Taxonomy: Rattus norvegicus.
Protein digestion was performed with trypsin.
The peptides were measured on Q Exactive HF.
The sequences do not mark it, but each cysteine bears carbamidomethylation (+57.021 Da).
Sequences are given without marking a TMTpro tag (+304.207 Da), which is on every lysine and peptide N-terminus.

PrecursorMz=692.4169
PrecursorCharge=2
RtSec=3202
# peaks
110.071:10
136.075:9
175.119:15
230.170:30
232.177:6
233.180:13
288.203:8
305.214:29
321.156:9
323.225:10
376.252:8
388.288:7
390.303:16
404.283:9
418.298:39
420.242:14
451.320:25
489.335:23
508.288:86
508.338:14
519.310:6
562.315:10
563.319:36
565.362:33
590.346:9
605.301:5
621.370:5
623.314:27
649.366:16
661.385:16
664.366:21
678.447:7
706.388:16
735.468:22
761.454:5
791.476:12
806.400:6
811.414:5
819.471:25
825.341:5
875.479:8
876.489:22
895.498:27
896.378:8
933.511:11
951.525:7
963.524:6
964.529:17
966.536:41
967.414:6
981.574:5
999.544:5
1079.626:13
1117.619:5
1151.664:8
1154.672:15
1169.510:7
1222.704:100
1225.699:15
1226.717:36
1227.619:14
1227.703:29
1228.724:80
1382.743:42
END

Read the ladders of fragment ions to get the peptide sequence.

The precursor m/z of 692.4169 at charge 2+ translates to a neutral mass of 1382.819 Da.

y series from the C-terminal end, starting value H2O + H+ (19.018):
y1 451.320: +432.302 = K(+304.21)
y2 508.338: +57.018 = G
y3 565.362: +57.024 = G
y4 678.447: +113.085 = L/I
y5 735.468: +57.021 = G
y6 895.498: +160.030 = C(+57.02)
y7 966.536: +71.038 = A
End of the y ladder to MH+: 417.29 = L/I with the terminal +304.21

Starting from a proton (1.007), the b series reads from the N-terminus:
b1 418.298: +417.291 = L/I with the terminal +304.21
b2 489.335: +71.037 = A
b3 649.366: +160.031 = C(+57.02)
b4 706.388: +57.022 = G
b5 819.471: +113.083 = L/I
b6 876.489: +57.018 = G
b7 933.511: +57.022 = G
Remainder from the last b ion to MH+ minus water: 432.30 = K(+304.21)

Match = LACGLGGK, mass (calc.) = 1382.820 Da. Telling L from I takes more than these masses.

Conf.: almost certain, 99%
Fragment ions: 305.214 (intact tag) | 390.303 (a1) | 418.298 (b1) | 451.320 (y1) | 489.335 (b2) | 508.338 (y2) | 565.362 (y3) | 621.370 (a3) | 649.366 (b3) | 678.447 (y4) | 706.388 (b4) | 735.468 (y5) | 791.476 (a5) | 819.471 (b5) | 876.489 (b6) | 895.498 (y6) | 933.511 (b7) | 966.536 (y7)